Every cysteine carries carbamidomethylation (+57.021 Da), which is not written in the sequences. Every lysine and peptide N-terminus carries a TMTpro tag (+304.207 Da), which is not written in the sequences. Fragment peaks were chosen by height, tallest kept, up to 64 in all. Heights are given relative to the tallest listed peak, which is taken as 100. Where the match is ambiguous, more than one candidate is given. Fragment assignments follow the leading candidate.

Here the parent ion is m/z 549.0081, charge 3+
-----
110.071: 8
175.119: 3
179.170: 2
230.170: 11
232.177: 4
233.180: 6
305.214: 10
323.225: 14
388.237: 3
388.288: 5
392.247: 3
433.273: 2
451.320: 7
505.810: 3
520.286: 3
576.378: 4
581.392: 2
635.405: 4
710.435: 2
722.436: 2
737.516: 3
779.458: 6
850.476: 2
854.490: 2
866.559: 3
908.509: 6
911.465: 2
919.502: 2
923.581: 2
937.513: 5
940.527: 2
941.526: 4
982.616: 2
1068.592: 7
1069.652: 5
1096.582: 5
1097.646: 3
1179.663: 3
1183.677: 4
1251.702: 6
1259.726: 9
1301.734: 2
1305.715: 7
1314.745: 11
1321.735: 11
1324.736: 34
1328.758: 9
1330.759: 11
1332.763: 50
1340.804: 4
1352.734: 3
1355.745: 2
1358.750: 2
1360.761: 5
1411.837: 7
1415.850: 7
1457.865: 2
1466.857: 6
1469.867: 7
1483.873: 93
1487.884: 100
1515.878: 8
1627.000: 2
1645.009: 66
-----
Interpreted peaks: cleaved tag (305.214), y1 (451.320), b4(2+) (505.810), y3 (635.405), y4 (722.436), b1 (737.516), y5 (779.458), b2 (866.559), y6 (908.509), b3 (923.581), a5 (1069.652), b5 (1097.646), precursor (1645.009)
Candidates:
- KEGSSPK - 90%
PTMs: only the fixed ones
Molecular formula: C54[13C]21H128N12[15N]6O21
Monoisotopic mass: 1644.0028 Da
Error: -0.2 ppm
Bond coverage: 6 of 6
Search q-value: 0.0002
Observed mass: 1644.002 Da
Order not fixed by the main ion series: none

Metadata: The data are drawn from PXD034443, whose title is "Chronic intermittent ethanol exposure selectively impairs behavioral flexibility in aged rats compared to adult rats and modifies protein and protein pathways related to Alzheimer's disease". Taxon: Rattus norvegicus. Experimental condition: material: hippocampus; time: aged (70 weeks old at start); tmt mix: ethanol gavage and water gavage rats; fraction: 10. Proteins were cut into peptides with trypsin. Instrument: Q Exactive HF.